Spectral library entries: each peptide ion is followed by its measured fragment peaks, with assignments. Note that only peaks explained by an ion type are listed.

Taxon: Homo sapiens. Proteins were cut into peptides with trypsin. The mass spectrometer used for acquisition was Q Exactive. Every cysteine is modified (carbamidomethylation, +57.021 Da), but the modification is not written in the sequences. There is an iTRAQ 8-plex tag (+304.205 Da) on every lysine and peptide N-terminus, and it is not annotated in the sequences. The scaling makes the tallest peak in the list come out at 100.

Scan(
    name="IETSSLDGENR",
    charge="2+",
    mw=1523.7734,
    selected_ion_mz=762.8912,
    ions=[(102.055,4,"imm. E"),(112.087,5,"imm. R-17"),(158.092,8,"y1-17"),(175.119,27,"y1"),(272.135,18,"y2-17"),(289.162,45,"y2"),(302.097,2,"int(DGE)"),(390.299,15,"a1"),(418.294,60,"b1"),(458.200,9,"y4-17"),(475.226,100,"y4"),(519.339,4,"a2"),(547.336,18,"b2"),(573.225,2,"y5-17"),(590.252,8,"y5"),(630.366,4,"b3-18"),(648.381,4,"b3"),(703.338,3,"y6"),(735.416,4,"b4"),(753.890,3,"parent-18(2+)"),(754.395,4,"parent-18(2+) isotope"),(790.367,7,"y7"),(804.434,4,"b5-18"),(822.447,4,"b5"),(877.401,8,"y8"),(978.447,19,"y9"),(1050.558,10,"b7"),(1089.480,6,"y10-18"),(1107.486,26,"y10"),(1236.626,3,"b9")]
)
Probability: 99%

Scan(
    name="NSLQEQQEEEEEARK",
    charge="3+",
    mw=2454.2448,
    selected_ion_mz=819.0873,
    ions=[(101.071,30,"imm. Q"),(102.055,15,"imm. E"),(305.209,50,"intact tag"),(339.730,35,"y3(2+)"),(391.257,15,"a1"),(419.251,100,"b1"),(451.315,66,"y1"),(468.772,27,"y5(2+)"),(478.289,16,"a2"),(488.274,35,"b2-18"),(506.285,65,"b2"),(533.295,15,"y6(2+)"),(591.369,26,"a3"),(597.816,17,"y7(2+)"),(601.354,27,"b3-18"),(619.368,50,"b3"),(678.461,30,"y3"),(747.427,62,"b4"),(781.885,17,"y10-17(2+)"),(807.494,18,"y4"),(813.417,26,"parent-17(3+)"),(876.468,37,"b5"),(936.537,22,"y5"),(975.486,14,"y13(2+)"),(1004.529,28,"b6"),(1065.574,20,"y6"),(1194.607,21,"y7"),(1323.653,20,"y8")]
)
Probability: 99%

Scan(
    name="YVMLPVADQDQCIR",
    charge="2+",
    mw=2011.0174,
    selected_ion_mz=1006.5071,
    ions=[(136.076,7,"imm. Y"),(158.092,6,"y1-17"),(175.119,30,"y1"),(268.166,3,"int(PVA)"),(271.176,5,"y2-17"),(288.203,23,"y2"),(383.193,5,"int(PVAD)"),(431.208,3,"y3-17"),(440.277,32,"a1"),(448.235,3,"y3"),(468.272,100,"b1"),(539.346,16,"a2"),(558.284,4,"y4-18"),(559.272,5,"y4-17"),(567.341,61,"b2"),(576.293,46,"y4"),(626.275,4,"int(PVADQD)"),(670.386,11,"a3"),(698.381,47,"b3"),(783.471,5,"a4"),(802.350,4,"y6-17"),(811.465,18,"b4"),(819.378,32,"y6"),(934.402,3,"y7"),(1104.511,3,"y9"),(1184.537,3,"y10-17"),(1201.564,42,"y10"),(1314.650,9,"y11"),(1445.690,11,"y12"),(1544.756,9,"y13")]
)
Probability: 99%